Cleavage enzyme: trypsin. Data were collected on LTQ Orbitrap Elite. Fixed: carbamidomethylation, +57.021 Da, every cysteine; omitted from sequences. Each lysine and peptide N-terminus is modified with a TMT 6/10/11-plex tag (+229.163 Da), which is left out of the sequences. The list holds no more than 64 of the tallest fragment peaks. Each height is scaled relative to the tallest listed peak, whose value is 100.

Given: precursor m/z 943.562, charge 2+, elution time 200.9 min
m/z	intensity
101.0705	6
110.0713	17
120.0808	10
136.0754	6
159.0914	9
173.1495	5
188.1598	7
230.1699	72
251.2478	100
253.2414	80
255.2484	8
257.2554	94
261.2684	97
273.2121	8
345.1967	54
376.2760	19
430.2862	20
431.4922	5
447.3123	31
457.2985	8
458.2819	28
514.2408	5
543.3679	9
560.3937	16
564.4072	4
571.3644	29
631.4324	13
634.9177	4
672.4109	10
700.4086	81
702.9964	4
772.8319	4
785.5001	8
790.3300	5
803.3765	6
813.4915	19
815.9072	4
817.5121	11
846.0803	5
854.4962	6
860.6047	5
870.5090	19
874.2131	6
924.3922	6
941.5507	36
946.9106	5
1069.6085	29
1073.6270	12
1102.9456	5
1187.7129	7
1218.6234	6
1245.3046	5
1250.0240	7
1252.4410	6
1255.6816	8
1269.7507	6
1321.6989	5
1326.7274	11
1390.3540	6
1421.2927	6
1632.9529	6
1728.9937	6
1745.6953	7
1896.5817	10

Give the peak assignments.
376.2760 [y1], 447.3123 [y2], 560.3937 [y3], 631.4324 [y4], 817.5121 [y5], 1073.6270 [y8], 345.1967 [b1], 458.2819 [b2], 571.3644 [b3], 700.4086 [b4], 813.4915 [b5], 870.5090 [b6], 941.5507 [b7], 1069.6085 [b8], 1255.6816 [b9], 1326.7274 [b10], 430.2862 [a2], 543.3679 [a3], 672.4109 [a4], 785.5001 [a5], 101.0705 [imm. Q], 159.0914 [imm. W], 230.1699 [intact tag]

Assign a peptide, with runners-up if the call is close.
DILEIGAQWAIAK (very high)

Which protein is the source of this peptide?
26S proteasome non-ATPase regulatory subunit 8 (MGAL_10B056251, A0A8B6CYZ6), residues 62 to 74.